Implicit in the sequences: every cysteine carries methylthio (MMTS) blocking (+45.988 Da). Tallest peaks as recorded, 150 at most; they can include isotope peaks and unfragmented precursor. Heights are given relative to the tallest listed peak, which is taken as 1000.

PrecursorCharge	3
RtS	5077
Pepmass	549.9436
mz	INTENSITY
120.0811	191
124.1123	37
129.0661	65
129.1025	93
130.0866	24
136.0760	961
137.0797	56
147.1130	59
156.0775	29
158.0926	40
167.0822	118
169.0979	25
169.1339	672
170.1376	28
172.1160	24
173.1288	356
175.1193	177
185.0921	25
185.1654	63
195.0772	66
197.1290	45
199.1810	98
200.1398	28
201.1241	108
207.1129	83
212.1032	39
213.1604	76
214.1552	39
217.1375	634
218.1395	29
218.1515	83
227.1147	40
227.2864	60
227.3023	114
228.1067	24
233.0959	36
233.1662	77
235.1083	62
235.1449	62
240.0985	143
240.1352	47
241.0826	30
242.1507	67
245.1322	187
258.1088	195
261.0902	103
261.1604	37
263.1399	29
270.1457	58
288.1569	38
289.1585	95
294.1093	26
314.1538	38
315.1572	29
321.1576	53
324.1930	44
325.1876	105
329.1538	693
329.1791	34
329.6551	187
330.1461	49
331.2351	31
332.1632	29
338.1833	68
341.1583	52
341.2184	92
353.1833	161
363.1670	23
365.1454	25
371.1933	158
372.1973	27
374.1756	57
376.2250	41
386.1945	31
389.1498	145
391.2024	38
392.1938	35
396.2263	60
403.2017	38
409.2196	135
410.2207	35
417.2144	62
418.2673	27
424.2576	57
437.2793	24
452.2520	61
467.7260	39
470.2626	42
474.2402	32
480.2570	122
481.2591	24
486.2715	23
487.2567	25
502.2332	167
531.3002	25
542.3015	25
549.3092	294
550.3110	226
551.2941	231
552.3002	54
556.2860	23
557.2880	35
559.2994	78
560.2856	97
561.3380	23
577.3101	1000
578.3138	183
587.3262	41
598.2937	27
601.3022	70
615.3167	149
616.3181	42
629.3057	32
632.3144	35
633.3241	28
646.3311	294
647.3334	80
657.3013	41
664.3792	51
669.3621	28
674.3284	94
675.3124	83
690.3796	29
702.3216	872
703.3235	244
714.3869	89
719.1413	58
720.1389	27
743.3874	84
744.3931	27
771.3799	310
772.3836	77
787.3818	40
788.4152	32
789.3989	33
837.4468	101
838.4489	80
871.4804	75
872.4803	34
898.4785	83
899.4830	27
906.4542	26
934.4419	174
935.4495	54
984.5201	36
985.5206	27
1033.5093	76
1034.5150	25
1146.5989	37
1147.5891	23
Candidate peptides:
1. LMEQLVYPN(-nh3)PAAYR: leaning
Observed mass: 1646.809 Da
Ion assignments:
136.0760: Y immonium
137.0797: Y immonium iso1
158.0926: y(1)-NH3
167.0822: PN(-nh3)-CO internal
169.0979: PA internal
175.1193: y(1)
185.1654: LV-CO internal
195.0772: PN(-nh3) internal
207.1129: AY-CO internal
213.1604: LV internal
214.1552: QL-CO internal
217.1375: a(2)
218.1395: a(2) iso1
233.0959: ME-CO internal
235.1083: AY internal
235.1449: VY-CO internal
240.0985: EQ-H2O internal
240.1352: PAA internal
242.1507: QL internal
245.1322: b(2)
258.1088: EQ internal
261.0902: ME internal
263.1399: VY internal
289.1585: y(5)++
321.1576: y(2)-NH3
329.1538: y(6)-NH3++
329.6551: y(6)-NH3++ iso1
338.1833: y(2)
341.2184: QLV internal
353.1833: EQL-H2O internal
363.1670: PN(-nh3)PA internal
371.1933: EQL internal
372.1973: EQL internal iso1
374.1756: b(3)
376.2250: LVY internal
386.1945: y(7)++
389.1498: MEQ internal
392.1938: y(3)-NH3
409.2196: y(3)
410.2207: y(3) iso1
467.7260: y(8)++
470.2626: EQLV internal
474.2402: a(4)
480.2570: y(4)
481.2591: y(4) iso1
502.2332: b(4)
560.2856: y(5)-NH3
577.3101: y(5)
578.3138: y(5) iso1
587.3262: a(5)
598.2937: b(5)-NH3
615.3167: b(5)
616.3181: b(5) iso1
657.3013: y(6)-NH3
674.3284: y(6)
714.3869: b(6)
771.3799: y(7)
772.3836: y(7) iso1
934.4419: y(8)
935.4495: y(8) iso1
1033.5093: y(9)
1034.5150: y(9) iso1
1146.5989: y(10)

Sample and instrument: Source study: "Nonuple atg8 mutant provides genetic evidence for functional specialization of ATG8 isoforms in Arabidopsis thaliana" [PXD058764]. The sample was sourced from Arabidopsis thaliana. Experimental condition: strain: Col-0; material: seedlings, 7-day-old; extract: streptavidin pull-down of biotinylated proteins, on-bead trypsin digest. The enzyme used for digestion was trypsin. For these measurements the instrument was Orbitrap Exploris 480 and fragmentation was done by HCD.